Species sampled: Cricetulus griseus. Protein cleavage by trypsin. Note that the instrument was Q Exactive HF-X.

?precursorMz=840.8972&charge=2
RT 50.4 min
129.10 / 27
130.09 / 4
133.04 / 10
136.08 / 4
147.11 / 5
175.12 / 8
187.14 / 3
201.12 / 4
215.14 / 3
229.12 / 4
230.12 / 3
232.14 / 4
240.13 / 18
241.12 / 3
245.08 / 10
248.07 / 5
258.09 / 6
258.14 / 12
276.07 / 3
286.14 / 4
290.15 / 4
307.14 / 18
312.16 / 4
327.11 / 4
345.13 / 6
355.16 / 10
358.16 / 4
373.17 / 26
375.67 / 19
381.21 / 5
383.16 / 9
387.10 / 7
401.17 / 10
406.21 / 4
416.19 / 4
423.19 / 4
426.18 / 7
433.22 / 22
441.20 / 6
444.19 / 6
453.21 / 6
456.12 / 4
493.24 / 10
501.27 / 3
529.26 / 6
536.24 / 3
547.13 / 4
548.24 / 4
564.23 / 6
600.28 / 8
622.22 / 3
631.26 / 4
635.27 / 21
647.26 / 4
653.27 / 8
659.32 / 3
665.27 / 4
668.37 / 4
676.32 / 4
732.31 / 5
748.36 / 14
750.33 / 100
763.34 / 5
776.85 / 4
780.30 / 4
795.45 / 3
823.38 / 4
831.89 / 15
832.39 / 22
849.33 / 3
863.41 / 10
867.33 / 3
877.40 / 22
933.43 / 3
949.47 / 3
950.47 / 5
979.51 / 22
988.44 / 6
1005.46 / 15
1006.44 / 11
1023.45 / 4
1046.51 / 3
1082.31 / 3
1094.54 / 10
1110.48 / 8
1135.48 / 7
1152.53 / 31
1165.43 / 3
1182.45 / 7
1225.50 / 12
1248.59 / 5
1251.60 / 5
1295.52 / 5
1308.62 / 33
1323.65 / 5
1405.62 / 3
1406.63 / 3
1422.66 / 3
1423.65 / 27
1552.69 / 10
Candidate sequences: {"KEN(deam)GVFQEISN(deam)NSGR": "almost certain"}
Theoretical neutral mass: 1679.7751 Da; Bonds covered: 13 of 14; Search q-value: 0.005; Neutral mass: 1679.780 Da
Peak identities:
  175.12 y1
  232.14 y2
  433.22 y4
  548.24 y5
  635.27 y6
  748.36 y7
  877.40 y8
  1005.46 y9
  1152.53 y10
  1251.60 y11
  1308.62 y12
  1423.65 y13
  1552.69 y14
  776.85 y14^2
  258.14 b2
  373.17 b3
  529.26 b5
  933.43 b8
  1046.51 b9
  1248.59 b11
  988.44 y9-NH3
  1406.63 y13-NH3
  240.13 b2-H2O
  241.12 b2-NH3
  355.16 b3-H2O
  501.27 a5
  831.89 prec-H2O^2
  832.39 prec-NH3^2
  201.12 internal-IS
  245.08 internal-EN(deam)
  401.17 internal-EN(deam)GV